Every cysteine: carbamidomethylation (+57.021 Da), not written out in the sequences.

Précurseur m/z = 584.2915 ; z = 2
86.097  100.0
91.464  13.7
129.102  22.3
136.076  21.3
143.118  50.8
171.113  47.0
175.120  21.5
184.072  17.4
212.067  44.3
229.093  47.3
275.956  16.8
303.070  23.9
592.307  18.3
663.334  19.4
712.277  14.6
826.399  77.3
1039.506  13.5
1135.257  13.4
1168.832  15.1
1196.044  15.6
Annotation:
  175.120 y1
  592.307 y6
  663.334 y7
  826.399 y8
  229.093 b2
  212.067 b2-17
  86.097 imm(L/I)
  136.076 imm(Y)
Best hit: NNLYATGTTGR
Probability correct: 99%
Intensity explained: 57%
Cleavages seen: 5 of 10
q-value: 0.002
Neutral mass: 1166.568 Da
Order not shown by the fragments: T6-G10

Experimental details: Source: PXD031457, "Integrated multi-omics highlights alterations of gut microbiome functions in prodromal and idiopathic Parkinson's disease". Sample details: organism: human gut metagenome; material: feces. Protein cleavage by trypsin. Spectra were acquired on Q Exactive HF.